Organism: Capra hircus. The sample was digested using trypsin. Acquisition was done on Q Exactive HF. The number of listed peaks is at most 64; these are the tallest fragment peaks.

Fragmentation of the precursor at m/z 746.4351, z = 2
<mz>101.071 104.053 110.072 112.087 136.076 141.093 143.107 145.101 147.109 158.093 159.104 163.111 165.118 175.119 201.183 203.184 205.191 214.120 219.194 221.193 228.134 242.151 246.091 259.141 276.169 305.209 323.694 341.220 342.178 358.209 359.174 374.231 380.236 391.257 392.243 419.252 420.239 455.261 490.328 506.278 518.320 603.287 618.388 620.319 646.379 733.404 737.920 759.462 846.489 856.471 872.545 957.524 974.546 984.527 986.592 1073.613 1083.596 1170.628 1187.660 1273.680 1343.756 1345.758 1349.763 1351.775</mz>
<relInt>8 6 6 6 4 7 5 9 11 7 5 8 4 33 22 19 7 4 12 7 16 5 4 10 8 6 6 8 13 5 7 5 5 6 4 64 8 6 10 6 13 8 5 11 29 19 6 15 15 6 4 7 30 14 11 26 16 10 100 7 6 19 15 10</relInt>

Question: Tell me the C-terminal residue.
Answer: Arginine [R].

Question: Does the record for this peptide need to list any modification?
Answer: Yes, the peptide bears an iTRAQ 8-plex tag on the N-terminus.

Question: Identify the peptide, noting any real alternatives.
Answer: [iTRAQ8plex]-NVQILNMVTR [almost certain]

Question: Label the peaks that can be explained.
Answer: 101.071 -> Imm-Q, 104.053 -> Imm-M, 112.087 -> Imm-R-NH3, 158.093 -> y1-NH3, 175.119 -> y1, 228.134 -> internal VQ, 242.151 -> internal QI, 246.091 -> internal NM, 259.141 -> y2-NH3, 276.169 -> y2, 341.220 -> internal VQI, 358.209 -> y3-NH3, 359.174 -> internal LNM, 391.257 -> a1, 419.252 -> b1, 490.328 -> a2, 506.278 -> y4, 518.320 -> b2, 603.287 -> y5-NH3, 618.388 -> a3, 620.319 -> y5, 646.379 -> b3, 733.404 -> y6, 737.920 -> p-NH3++, 759.462 -> b4, 846.489 -> y7, 872.545 -> b5, 957.524 -> y8-NH3, 974.546 -> y8, 986.592 -> b6, 1073.613 -> y9

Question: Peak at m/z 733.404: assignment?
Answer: m/z 733.404 is labelled y6, which refers to the last 6 residues (LNMVTR), charge 1+.